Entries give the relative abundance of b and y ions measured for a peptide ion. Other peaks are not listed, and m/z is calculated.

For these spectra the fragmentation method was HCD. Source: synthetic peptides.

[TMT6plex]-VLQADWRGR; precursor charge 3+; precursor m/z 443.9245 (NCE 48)
175.119 39 y1
194.624 12 y3^2
232.140 56 y2
287.664 96 y4^2
329.239 100 b1
388.242 2 y3
442.323 33 b2
444.725 2 y7^2
501.267 1 y8^2
570.381 9 b3
574.321 4 y4
641.418 1 b4
756.445 3 b5

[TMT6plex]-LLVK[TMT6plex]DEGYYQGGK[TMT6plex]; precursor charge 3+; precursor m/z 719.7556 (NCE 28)
343.254 21 b1
433.297 7 y2
456.338 14 b2
456.836 7 b4^2
490.319 43 y3
514.349 100 b5^2
578.871 43 b6^2
607.381 14 b7^2
618.377 21 y4
688.913 36 b8^2
770.445 21 b9^2
781.441 14 y5
834.474 14 b10^2
908.006 14 y12^2

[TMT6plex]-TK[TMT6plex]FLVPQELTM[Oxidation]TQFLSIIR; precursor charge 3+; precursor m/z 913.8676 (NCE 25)
474.818 17 b4^2
488.319 11 y4
524.352 100 b5^2
636.908 11 b7^2
701.429 22 b8^2
748.472 11 y6
757.971 28 b9^2
808.495 17 b10^2
846.953 61 y14^2
876.530 6 y7
882.013 11 b11^2
932.536 6 b12^2
977.578 11 y8
1047.697 50 b5
1070.100 6 b14^2
1124.613 11 y9
1126.642 11 b15^2
1225.661 11 y10
1338.745 11 y11
1692.899 17 y14